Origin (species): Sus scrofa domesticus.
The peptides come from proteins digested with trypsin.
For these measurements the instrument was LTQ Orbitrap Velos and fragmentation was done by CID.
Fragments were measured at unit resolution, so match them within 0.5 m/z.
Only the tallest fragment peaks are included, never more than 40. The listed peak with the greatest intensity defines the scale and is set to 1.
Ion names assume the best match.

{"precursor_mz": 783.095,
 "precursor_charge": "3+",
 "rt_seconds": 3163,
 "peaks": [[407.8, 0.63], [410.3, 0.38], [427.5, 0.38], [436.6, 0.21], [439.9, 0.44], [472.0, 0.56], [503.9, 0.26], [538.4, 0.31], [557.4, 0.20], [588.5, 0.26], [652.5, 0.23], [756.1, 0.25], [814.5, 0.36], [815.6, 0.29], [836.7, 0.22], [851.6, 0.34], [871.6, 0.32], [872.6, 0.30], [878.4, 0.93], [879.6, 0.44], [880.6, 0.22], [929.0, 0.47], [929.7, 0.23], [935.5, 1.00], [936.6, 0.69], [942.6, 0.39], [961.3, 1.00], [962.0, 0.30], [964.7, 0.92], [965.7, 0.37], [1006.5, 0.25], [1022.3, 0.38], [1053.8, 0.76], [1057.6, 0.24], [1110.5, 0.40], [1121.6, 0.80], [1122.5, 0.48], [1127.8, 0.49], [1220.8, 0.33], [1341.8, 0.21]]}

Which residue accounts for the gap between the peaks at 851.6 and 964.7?
The observed gap, 113.1, agrees with the residue mass of leucine or isoleucine (L/I), 113.1.

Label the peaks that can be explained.
mz,ion
407.8,y11(3+)
410.3,b4-NH3
427.5,b4
439.9,y7(2+)
503.9,y9(2+)
652.5,y5
851.6,b8
878.4,y7
879.6,y7+i
935.5,y8
936.6,y8+i
961.3,y17(2+)
964.7,b9
965.7,b9+i
1006.5,y9
1053.8,y19(2+)
1110.5,y20(2+)
1121.6,y10
1122.5,y10+i
1127.8,b10
1220.8,y11
1341.8,b12

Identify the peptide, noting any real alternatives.
KIGQPTLLLYVDAGPETM[Oxidation]TKR, 99%

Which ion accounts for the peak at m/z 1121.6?
The ion y10 accounts for m/z 1121.6: the last 10 residues (DAGPETMTKR), charge 1+.